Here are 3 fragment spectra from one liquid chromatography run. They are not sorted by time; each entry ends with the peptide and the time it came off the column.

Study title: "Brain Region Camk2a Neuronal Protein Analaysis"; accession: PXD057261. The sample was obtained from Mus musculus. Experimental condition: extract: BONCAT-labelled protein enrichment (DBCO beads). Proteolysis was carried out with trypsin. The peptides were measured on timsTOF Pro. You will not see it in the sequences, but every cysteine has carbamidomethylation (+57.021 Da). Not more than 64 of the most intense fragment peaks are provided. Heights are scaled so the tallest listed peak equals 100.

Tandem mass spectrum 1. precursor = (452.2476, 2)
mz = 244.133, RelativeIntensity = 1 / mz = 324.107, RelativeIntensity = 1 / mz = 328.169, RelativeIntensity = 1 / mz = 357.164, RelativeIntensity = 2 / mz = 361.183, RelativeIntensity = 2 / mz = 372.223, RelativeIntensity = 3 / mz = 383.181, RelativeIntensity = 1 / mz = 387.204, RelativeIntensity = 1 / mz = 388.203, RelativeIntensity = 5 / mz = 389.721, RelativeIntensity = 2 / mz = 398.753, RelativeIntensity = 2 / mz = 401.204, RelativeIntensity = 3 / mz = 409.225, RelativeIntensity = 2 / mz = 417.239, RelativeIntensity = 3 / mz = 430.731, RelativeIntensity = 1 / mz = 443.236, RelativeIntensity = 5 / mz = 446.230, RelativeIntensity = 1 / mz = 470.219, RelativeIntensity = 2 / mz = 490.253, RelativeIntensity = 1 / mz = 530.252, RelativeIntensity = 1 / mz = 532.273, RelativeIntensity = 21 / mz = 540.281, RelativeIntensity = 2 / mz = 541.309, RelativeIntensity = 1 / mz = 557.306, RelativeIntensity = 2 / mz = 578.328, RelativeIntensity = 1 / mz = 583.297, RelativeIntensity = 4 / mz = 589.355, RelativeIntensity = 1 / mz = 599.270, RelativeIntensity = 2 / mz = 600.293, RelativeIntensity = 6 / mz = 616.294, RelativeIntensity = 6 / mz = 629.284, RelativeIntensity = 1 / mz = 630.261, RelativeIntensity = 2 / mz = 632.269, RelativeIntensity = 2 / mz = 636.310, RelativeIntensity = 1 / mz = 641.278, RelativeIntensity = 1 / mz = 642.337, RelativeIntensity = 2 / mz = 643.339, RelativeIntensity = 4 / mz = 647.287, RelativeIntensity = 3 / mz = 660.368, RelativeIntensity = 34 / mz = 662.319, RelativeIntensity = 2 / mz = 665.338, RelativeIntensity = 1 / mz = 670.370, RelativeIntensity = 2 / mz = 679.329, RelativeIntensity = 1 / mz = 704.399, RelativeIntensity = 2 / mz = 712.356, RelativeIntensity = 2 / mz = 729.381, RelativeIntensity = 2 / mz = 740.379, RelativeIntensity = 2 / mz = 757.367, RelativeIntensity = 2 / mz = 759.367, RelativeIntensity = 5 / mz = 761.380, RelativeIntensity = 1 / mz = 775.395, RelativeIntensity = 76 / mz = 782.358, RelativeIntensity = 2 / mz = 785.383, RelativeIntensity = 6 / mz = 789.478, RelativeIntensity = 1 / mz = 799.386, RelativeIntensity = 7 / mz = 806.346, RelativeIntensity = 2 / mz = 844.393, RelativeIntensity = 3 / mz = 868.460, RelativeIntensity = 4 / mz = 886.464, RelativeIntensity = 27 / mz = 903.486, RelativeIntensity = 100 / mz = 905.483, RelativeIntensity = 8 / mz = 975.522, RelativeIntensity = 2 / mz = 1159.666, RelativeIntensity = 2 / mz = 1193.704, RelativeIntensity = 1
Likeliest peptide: KDKDELR
Reliability: confident, 99%
Fragment annotation:
mz = 244.133, RelativeIntensity = 1, ann = b2 / mz = 324.107, RelativeIntensity = 1, ann = ? / mz = 328.169, RelativeIntensity = 1, ann = ? / mz = 357.164, RelativeIntensity = 2, ann = ? / mz = 361.183, RelativeIntensity = 2, ann = ? / mz = 372.223, RelativeIntensity = 3, ann = b3 / mz = 383.181, RelativeIntensity = 1, ann = ? / mz = 387.204, RelativeIntensity = 1, ann = ? / mz = 388.203, RelativeIntensity = 5, ann = y6++ / mz = 389.721, RelativeIntensity = 2, ann = ? / mz = 398.753, RelativeIntensity = 2, ann = ? / mz = 401.204, RelativeIntensity = 3, ann = ? / mz = 409.225, RelativeIntensity = 2, ann = ? / mz = 417.239, RelativeIntensity = 3, ann = y3 / mz = 430.731, RelativeIntensity = 1, ann = ? / mz = 443.236, RelativeIntensity = 5, ann = parent-H2O++ / mz = 446.230, RelativeIntensity = 1, ann = ? / mz = 470.219, RelativeIntensity = 2, ann = b4-NH3 / mz = 490.253, RelativeIntensity = 1, ann = ? / mz = 530.252, RelativeIntensity = 1, ann = ? / mz = 532.273, RelativeIntensity = 21, ann = y4 / mz = 540.281, RelativeIntensity = 2, ann = ? / mz = 541.309, RelativeIntensity = 1, ann = ? / mz = 557.306, RelativeIntensity = 2, ann = ? / mz = 578.328, RelativeIntensity = 1, ann = ? / mz = 583.297, RelativeIntensity = 4, ann = ? / mz = 589.355, RelativeIntensity = 1, ann = ? / mz = 599.270, RelativeIntensity = 2, ann = b5-NH3 / mz = 600.293, RelativeIntensity = 6, ann = ? / mz = 616.294, RelativeIntensity = 6, ann = b5 / mz = 629.284, RelativeIntensity = 1, ann = ? / mz = 630.261, RelativeIntensity = 2, ann = ? / mz = 632.269, RelativeIntensity = 2, ann = ? / mz = 636.310, RelativeIntensity = 1, ann = ? / mz = 641.278, RelativeIntensity = 1, ann = ? / mz = 642.337, RelativeIntensity = 2, ann = ? / mz = 643.339, RelativeIntensity = 4, ann = y5-NH3 / mz = 647.287, RelativeIntensity = 3, ann = ? / mz = 660.368, RelativeIntensity = 34, ann = y5 / mz = 662.319, RelativeIntensity = 2, ann = ? / mz = 665.338, RelativeIntensity = 1, ann = ? / mz = 670.370, RelativeIntensity = 2, ann = ? / mz = 679.329, RelativeIntensity = 1, ann = ? / mz = 704.399, RelativeIntensity = 2, ann = ? / mz = 712.356, RelativeIntensity = 2, ann = b6-NH3 / mz = 729.381, RelativeIntensity = 2, ann = b6 / mz = 740.379, RelativeIntensity = 2, ann = ? / mz = 757.367, RelativeIntensity = 2, ann = ? / mz = 759.367, RelativeIntensity = 5, ann = ? / mz = 761.380, RelativeIntensity = 1, ann = ? / mz = 775.395, RelativeIntensity = 76, ann = y6 / mz = 782.358, RelativeIntensity = 2, ann = ? / mz = 785.383, RelativeIntensity = 6, ann = ? / mz = 789.478, RelativeIntensity = 1, ann = ? / mz = 799.386, RelativeIntensity = 7, ann = ? / mz = 806.346, RelativeIntensity = 2, ann = ? / mz = 844.393, RelativeIntensity = 3, ann = ? / mz = 868.460, RelativeIntensity = 4, ann = ? / mz = 886.464, RelativeIntensity = 27, ann = ? / mz = 903.486, RelativeIntensity = 100, ann = parent / mz = 905.483, RelativeIntensity = 8, ann = ? / mz = 975.522, RelativeIntensity = 2, ann = ? / mz = 1159.666, RelativeIntensity = 2, ann = ? / mz = 1193.704, RelativeIntensity = 1, ann = ?
Eluted at 2.8 min

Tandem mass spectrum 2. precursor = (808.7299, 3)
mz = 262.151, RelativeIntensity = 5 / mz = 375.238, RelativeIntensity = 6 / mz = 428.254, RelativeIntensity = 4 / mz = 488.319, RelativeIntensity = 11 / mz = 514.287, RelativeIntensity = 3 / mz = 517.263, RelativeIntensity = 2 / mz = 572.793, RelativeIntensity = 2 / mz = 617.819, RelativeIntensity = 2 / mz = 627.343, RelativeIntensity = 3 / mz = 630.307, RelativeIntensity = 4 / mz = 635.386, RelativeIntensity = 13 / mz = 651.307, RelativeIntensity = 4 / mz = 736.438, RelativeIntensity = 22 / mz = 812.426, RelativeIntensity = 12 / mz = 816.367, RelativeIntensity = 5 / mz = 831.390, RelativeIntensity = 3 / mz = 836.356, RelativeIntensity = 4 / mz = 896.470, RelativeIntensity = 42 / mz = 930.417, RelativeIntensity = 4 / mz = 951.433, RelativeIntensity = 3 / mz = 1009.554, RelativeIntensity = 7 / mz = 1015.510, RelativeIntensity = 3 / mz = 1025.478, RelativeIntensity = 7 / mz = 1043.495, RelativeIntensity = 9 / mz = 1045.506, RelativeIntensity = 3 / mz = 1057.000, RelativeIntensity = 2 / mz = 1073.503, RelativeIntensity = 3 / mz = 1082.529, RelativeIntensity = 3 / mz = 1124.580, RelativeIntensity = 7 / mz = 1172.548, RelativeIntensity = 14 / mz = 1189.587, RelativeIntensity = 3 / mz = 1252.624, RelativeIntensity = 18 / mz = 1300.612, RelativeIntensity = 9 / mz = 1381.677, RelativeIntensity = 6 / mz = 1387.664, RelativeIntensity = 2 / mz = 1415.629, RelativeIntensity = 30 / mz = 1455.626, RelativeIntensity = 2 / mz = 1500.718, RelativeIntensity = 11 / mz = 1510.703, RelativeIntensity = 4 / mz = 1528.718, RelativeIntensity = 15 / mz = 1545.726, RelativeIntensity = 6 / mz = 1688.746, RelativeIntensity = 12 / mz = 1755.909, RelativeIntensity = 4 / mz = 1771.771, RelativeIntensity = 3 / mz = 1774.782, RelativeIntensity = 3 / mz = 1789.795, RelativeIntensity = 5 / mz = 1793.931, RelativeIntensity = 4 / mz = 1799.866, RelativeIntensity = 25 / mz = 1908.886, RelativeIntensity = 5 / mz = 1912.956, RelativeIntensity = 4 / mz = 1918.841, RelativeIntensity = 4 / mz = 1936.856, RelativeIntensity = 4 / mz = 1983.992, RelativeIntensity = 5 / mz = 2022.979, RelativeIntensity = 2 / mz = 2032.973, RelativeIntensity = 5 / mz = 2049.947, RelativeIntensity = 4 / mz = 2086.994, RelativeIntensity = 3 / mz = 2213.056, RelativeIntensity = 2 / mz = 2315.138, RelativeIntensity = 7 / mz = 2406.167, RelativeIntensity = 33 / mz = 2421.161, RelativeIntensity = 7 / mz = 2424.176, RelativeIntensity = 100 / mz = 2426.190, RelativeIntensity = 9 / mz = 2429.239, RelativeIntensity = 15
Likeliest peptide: AKEVSDGENLEQDLCTFLISR
Reliability: confident, 99%
Fragment annotation:
mz = 262.151, RelativeIntensity = 5, ann = y2 / mz = 375.238, RelativeIntensity = 6, ann = y3 / mz = 428.254, RelativeIntensity = 4, ann = b4 / mz = 488.319, RelativeIntensity = 11, ann = y4 / mz = 514.287, RelativeIntensity = 3, ann = ? / mz = 517.263, RelativeIntensity = 2, ann = ? / mz = 572.793, RelativeIntensity = 2, ann = ? / mz = 617.819, RelativeIntensity = 2, ann = y10-H2O++ / mz = 627.343, RelativeIntensity = 3, ann = ? / mz = 630.307, RelativeIntensity = 4, ann = b6 / mz = 635.386, RelativeIntensity = 13, ann = y5 / mz = 651.307, RelativeIntensity = 4, ann = ? / mz = 736.438, RelativeIntensity = 22, ann = y6 / mz = 812.426, RelativeIntensity = 12, ann = ? / mz = 816.367, RelativeIntensity = 5, ann = b8 / mz = 831.390, RelativeIntensity = 3, ann = ? / mz = 836.356, RelativeIntensity = 4, ann = b15-NH3++ / mz = 896.470, RelativeIntensity = 42, ann = y7 / mz = 930.417, RelativeIntensity = 4, ann = b9 / mz = 951.433, RelativeIntensity = 3, ann = ? / mz = 1009.554, RelativeIntensity = 7, ann = y8 / mz = 1015.510, RelativeIntensity = 3, ann = a10 / mz = 1025.478, RelativeIntensity = 7, ann = b18++ / mz = 1043.495, RelativeIntensity = 9, ann = b10 / mz = 1045.506, RelativeIntensity = 3, ann = ? / mz = 1057.000, RelativeIntensity = 2, ann = ? / mz = 1073.503, RelativeIntensity = 3, ann = b19-NH3++ / mz = 1082.529, RelativeIntensity = 3, ann = ? / mz = 1124.580, RelativeIntensity = 7, ann = y9 / mz = 1172.548, RelativeIntensity = 14, ann = b11 / mz = 1189.587, RelativeIntensity = 3, ann = ? / mz = 1252.624, RelativeIntensity = 18, ann = y10 / mz = 1300.612, RelativeIntensity = 9, ann = b12 / mz = 1381.677, RelativeIntensity = 6, ann = y11 / mz = 1387.664, RelativeIntensity = 2, ann = ? / mz = 1415.629, RelativeIntensity = 30, ann = b13 / mz = 1455.626, RelativeIntensity = 2, ann = ? / mz = 1500.718, RelativeIntensity = 11, ann = a14 / mz = 1510.703, RelativeIntensity = 4, ann = b14-H2O / mz = 1528.718, RelativeIntensity = 15, ann = b14 / mz = 1545.726, RelativeIntensity = 6, ann = ? / mz = 1688.746, RelativeIntensity = 12, ann = b15 / mz = 1755.909, RelativeIntensity = 4, ann = ? / mz = 1771.771, RelativeIntensity = 3, ann = b16-H2O / mz = 1774.782, RelativeIntensity = 3, ann = ? / mz = 1789.795, RelativeIntensity = 5, ann = b16 / mz = 1793.931, RelativeIntensity = 4, ann = ? / mz = 1799.866, RelativeIntensity = 25, ann = ? / mz = 1908.886, RelativeIntensity = 5, ann = ? / mz = 1912.956, RelativeIntensity = 4, ann = ? / mz = 1918.841, RelativeIntensity = 4, ann = b17-H2O / mz = 1936.856, RelativeIntensity = 4, ann = b17 / mz = 1983.992, RelativeIntensity = 5, ann = ? / mz = 2022.979, RelativeIntensity = 2, ann = ? / mz = 2032.973, RelativeIntensity = 5, ann = ? / mz = 2049.947, RelativeIntensity = 4, ann = b18 / mz = 2086.994, RelativeIntensity = 3, ann = ? / mz = 2213.056, RelativeIntensity = 2, ann = ? / mz = 2315.138, RelativeIntensity = 7, ann = ? / mz = 2406.167, RelativeIntensity = 33, ann = ? / mz = 2421.161, RelativeIntensity = 7, ann = ? / mz = 2424.176, RelativeIntensity = 100, ann = parent / mz = 2426.190, RelativeIntensity = 9, ann = ? / mz = 2429.239, RelativeIntensity = 15, ann = ?
Eluted at 28.4 min

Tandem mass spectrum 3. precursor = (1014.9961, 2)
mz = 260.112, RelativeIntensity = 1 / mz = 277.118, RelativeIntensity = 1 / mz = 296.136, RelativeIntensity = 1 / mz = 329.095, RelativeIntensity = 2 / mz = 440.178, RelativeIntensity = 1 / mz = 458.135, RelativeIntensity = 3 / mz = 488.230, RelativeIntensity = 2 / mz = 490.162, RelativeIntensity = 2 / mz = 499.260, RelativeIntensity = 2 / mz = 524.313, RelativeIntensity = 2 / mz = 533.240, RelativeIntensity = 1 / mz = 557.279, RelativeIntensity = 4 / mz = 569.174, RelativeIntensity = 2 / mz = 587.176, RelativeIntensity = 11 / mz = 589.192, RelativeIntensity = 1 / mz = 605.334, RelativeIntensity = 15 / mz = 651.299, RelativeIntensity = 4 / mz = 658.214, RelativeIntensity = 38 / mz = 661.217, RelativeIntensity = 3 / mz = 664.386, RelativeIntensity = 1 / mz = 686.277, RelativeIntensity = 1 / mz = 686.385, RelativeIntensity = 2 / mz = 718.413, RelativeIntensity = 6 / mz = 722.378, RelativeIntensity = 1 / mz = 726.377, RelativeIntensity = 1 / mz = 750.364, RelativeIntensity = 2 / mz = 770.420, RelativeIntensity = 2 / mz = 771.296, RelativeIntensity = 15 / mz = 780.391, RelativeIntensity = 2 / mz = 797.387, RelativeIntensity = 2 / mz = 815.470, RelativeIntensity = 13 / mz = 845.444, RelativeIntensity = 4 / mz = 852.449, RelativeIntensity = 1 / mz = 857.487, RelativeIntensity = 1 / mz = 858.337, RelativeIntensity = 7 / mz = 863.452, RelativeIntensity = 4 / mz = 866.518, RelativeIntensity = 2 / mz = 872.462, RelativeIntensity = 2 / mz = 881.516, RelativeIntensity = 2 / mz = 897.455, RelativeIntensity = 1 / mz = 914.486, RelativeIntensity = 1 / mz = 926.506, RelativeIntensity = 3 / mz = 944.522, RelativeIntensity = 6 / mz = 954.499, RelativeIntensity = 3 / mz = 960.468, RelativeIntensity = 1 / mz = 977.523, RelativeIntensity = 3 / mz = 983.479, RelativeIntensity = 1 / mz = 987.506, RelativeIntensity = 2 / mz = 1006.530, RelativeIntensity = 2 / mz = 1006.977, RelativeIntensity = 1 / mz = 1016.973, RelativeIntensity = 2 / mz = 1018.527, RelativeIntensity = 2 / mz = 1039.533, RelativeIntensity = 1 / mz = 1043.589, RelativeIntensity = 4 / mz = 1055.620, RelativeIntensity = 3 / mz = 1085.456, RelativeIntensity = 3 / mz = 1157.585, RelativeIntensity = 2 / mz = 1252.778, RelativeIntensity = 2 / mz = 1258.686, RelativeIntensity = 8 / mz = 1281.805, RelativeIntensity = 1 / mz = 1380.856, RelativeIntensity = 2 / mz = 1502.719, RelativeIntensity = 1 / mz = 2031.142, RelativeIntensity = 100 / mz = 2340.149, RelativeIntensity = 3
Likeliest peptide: [Gln->pyro-Glu]-QGCEEAISQVEPLPTLM[Oxidation]K
Reliability: fairly confident, 90%
Fragment annotation:
mz = 260.112, RelativeIntensity = 1, ann = ? / mz = 277.118, RelativeIntensity = 1, ann = y2-NH3 / mz = 296.136, RelativeIntensity = 1, ann = ? / mz = 329.095, RelativeIntensity = 2, ann = b3 / mz = 440.178, RelativeIntensity = 1, ann = ? / mz = 458.135, RelativeIntensity = 3, ann = b4 / mz = 488.230, RelativeIntensity = 2, ann = ? / mz = 490.162, RelativeIntensity = 2, ann = internal-CEEA / mz = 499.260, RelativeIntensity = 2, ann = ? / mz = 524.313, RelativeIntensity = 2, ann = ? / mz = 533.240, RelativeIntensity = 1, ann = ? / mz = 557.279, RelativeIntensity = 4, ann = ? / mz = 569.174, RelativeIntensity = 2, ann = b5-H2O / mz = 587.176, RelativeIntensity = 11, ann = b5 / mz = 589.192, RelativeIntensity = 1, ann = ? / mz = 605.334, RelativeIntensity = 15, ann = y5 / mz = 651.299, RelativeIntensity = 4, ann = ? / mz = 658.214, RelativeIntensity = 38, ann = b6 / mz = 661.217, RelativeIntensity = 3, ann = ? / mz = 664.386, RelativeIntensity = 1, ann = ? / mz = 686.277, RelativeIntensity = 1, ann = ? / mz = 686.385, RelativeIntensity = 2, ann = y12++ / mz = 718.413, RelativeIntensity = 6, ann = y6 / mz = 722.378, RelativeIntensity = 1, ann = ? / mz = 726.377, RelativeIntensity = 1, ann = ? / mz = 750.364, RelativeIntensity = 2, ann = ? / mz = 770.420, RelativeIntensity = 2, ann = ? / mz = 771.296, RelativeIntensity = 15, ann = b7 / mz = 780.391, RelativeIntensity = 2, ann = ? / mz = 797.387, RelativeIntensity = 2, ann = ? / mz = 815.470, RelativeIntensity = 13, ann = y7 / mz = 845.444, RelativeIntensity = 4, ann = ? / mz = 852.449, RelativeIntensity = 1, ann = ? / mz = 857.487, RelativeIntensity = 1, ann = ? / mz = 858.337, RelativeIntensity = 7, ann = b8 / mz = 863.452, RelativeIntensity = 4, ann = ? / mz = 866.518, RelativeIntensity = 2, ann = ? / mz = 872.462, RelativeIntensity = 2, ann = ? / mz = 881.516, RelativeIntensity = 2, ann = ? / mz = 897.455, RelativeIntensity = 1, ann = ? / mz = 914.486, RelativeIntensity = 1, ann = ? / mz = 926.506, RelativeIntensity = 3, ann = y8-H2O / mz = 944.522, RelativeIntensity = 6, ann = y8 / mz = 954.499, RelativeIntensity = 3, ann = ? / mz = 960.468, RelativeIntensity = 1, ann = ? / mz = 977.523, RelativeIntensity = 3, ann = ? / mz = 983.479, RelativeIntensity = 1, ann = ? / mz = 987.506, RelativeIntensity = 2, ann = ? / mz = 1006.530, RelativeIntensity = 2, ann = ? / mz = 1006.977, RelativeIntensity = 1, ann = ? / mz = 1016.973, RelativeIntensity = 2, ann = ? / mz = 1018.527, RelativeIntensity = 2, ann = ? / mz = 1039.533, RelativeIntensity = 1, ann = ? / mz = 1043.589, RelativeIntensity = 4, ann = y9 / mz = 1055.620, RelativeIntensity = 3, ann = ? / mz = 1085.456, RelativeIntensity = 3, ann = b10 / mz = 1157.585, RelativeIntensity = 2, ann = ? / mz = 1252.778, RelativeIntensity = 2, ann = ? / mz = 1258.686, RelativeIntensity = 8, ann = y11 / mz = 1281.805, RelativeIntensity = 1, ann = ? / mz = 1380.856, RelativeIntensity = 2, ann = ? / mz = 1502.719, RelativeIntensity = 1, ann = ? / mz = 2031.142, RelativeIntensity = 100, ann = ? / mz = 2340.149, RelativeIntensity = 3, ann = ?
Eluted at 23.6 min